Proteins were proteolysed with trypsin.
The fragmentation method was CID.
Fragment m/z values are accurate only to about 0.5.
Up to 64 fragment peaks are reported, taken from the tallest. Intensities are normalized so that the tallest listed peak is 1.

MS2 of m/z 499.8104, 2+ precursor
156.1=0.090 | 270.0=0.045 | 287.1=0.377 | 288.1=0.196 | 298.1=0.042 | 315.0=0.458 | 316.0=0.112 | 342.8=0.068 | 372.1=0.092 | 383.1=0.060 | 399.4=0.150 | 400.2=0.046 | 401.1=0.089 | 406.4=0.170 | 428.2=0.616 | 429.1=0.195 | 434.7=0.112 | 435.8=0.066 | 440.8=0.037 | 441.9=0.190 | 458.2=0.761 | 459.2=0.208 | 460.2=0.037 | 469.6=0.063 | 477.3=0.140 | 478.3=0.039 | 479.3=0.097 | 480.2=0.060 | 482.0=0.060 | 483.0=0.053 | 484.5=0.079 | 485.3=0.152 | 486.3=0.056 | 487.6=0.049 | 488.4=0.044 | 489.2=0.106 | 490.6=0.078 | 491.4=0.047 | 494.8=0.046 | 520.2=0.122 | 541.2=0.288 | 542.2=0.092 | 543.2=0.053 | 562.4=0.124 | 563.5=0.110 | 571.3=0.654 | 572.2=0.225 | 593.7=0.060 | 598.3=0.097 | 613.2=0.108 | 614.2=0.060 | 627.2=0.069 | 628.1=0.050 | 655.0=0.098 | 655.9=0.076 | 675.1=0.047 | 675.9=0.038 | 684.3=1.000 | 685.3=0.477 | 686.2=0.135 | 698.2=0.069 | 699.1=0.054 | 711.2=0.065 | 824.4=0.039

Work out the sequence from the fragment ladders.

The precursor is at m/z 499.8104, its charge is 2+, and its neutral mass is 997.606 Da.

y-ion series, C-terminus onward, starting at 19.018 (water plus a proton):
y2 288.1: +269.1 = a gap, perhaps L/I + R
y3 401.1: +113.0 = L/I
y4 458.2: +57.1 = G
y5 571.3: +113.1 = L/I
y6 684.3: +113.0 = L/I
The whole peptide (MH+) lies 314.3 above the last y ion, matching a gap, perhaps K/Q + W

From a start of one proton (1.007), the b ions read from the N-terminal end:
b2 315.0: +314.0 = a gap, perhaps K/Q + W
b3 428.2: +113.2 = L/I
b4 541.2: +113.0 = L/I
b5 598.3: +57.1 = G
b6 711.2: +112.9 = L/I
b7 824.4: +113.2 = L/I
(MH+ - H2O) less the final b ion: 156.2 = R

Together the steps give [314.0 Da]LLGLLR, with each open stretch written as its mass. I and L are not distinguished.

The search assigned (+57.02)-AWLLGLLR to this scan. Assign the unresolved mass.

314.0 Da is (+57.02)-AW, whose residues add up to 314.138.
Calculated mass 997.607 Da; observed 997.606 Da.

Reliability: 85%
Fragment ions:
mz,ion
270.0,y_2-H2O+
287.1,a_2+
288.1,y_2+
315.0,b_2+
342.8,y_6++
400.2,a_3+
401.1,y_3+
428.2,b_3+
429.1,b_3+ isotope
458.2,y_4+
459.2,y_4+ isotope
541.2,b_4+
542.2,b_4+ isotope
571.3,y_5+
572.2,y_5+ isotope
598.3,b_5+
684.3,y_6+
685.3,y_6+ isotope
711.2,b_6+
824.4,b_7+